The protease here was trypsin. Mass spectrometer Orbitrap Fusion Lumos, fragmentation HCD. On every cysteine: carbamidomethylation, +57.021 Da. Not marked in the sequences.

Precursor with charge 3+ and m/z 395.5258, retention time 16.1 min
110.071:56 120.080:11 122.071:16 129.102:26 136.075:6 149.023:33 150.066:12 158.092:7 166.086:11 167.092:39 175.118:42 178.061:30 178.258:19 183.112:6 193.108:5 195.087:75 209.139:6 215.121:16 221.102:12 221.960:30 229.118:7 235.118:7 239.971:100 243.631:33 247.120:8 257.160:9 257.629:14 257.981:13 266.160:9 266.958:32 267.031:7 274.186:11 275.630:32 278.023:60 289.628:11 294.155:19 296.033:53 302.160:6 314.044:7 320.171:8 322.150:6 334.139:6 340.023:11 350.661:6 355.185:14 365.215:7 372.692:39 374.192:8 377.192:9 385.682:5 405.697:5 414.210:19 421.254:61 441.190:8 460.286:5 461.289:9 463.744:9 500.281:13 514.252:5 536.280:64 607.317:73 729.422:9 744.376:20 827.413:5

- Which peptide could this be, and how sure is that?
  GHVM(ox)HADFVR [99%]

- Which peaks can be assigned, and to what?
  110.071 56 H immonium
120.080 11 F immonium
122.071 16 n/a
129.102 26 n/a
136.075 6 n/a
149.023 33 n/a
150.066 12 n/a
158.092 7 y1-NH3
166.086 11 n/a
167.092 39 a2
175.118 42 y1
178.061 30 n/a
178.258 19 n/a
183.112 6 n/a
193.108 5 n/a
195.087 75 b2
209.139 6 n/a
215.121 16 n/a
221.102 12 n/a
221.960 30 n/a
229.118 7 n/a
235.118 7 n/a
239.971 100 n/a
243.631 33 n/a
247.120 8 n/a
257.160 9 y2-NH3
257.629 14 n/a
257.981 13 n/a
266.160 9 a3
266.958 32 n/a
267.031 7 n/a
274.186 11 y2
275.630 32 n/a
278.023 60 n/a
289.628 11 b5²⁺
294.155 19 b3
296.033 53 n/a
302.160 6 n/a
314.044 7 n/a
320.171 8 n/a
322.150 6 n/a
334.139 6 int(ADF)
340.023 11 n/a
350.661 6 n/a
355.185 14 n/a
365.215 7 n/a
372.692 39 y6²⁺
374.192 8 precursor-CH4SO³⁺
377.192 9 b4-CH4SO
385.682 5 n/a
405.697 5 n/a
414.210 19 n/a
421.254 61 y3
441.190 8 b4
460.286 5 n/a
461.289 9 n/a
463.744 9 n/a
500.281 13 n/a
514.252 5 b5-CH4SO
536.280 64 y4
607.317 73 y5
729.422 9 n/a
744.376 20 y6
827.413 5 y7-CH4SO

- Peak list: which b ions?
  b2, b3, b4 and b5.

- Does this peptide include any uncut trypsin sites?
  No, none.

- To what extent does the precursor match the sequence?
  A theoretical m/z of 395.5258 puts the error at -0.1 ppm.

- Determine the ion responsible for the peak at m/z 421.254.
  Peak at m/z 421.254, assigned y3: the last 3 residues (FVR), charge 1+.